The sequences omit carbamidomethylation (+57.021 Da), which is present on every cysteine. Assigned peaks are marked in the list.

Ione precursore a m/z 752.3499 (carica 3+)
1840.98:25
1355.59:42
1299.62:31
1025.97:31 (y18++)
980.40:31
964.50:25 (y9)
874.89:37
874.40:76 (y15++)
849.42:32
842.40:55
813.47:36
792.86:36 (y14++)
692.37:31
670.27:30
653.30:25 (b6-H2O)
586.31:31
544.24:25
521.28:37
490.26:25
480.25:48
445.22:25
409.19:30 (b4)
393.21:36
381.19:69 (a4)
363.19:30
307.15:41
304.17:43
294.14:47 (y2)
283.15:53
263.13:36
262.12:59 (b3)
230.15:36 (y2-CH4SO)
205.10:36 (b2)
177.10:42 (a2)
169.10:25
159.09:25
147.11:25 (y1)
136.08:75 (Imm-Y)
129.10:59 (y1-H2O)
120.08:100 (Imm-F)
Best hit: GFGFVYFEDNDSADKAVVM[+15.9949]K, 90%
Monoisotopic mass: 2254.0252 Da
Precursor mass error: +1.2 ppm
Explained intensity: 48%
Bonds covered: 8 of 19
Precursor neutral mass: 2254.028 Da

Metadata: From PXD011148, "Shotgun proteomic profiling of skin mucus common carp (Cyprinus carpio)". Organism of origin: Cyprinus carpio. Conditions of this sample: material: skin mucus; treatment: Ichthyophthirius multifiliis exposure by cohabitation; time: 1 day post-exposure; group: exposed 1 day. Digestion protease: trypsin. Spectra from TripleTOF 5600.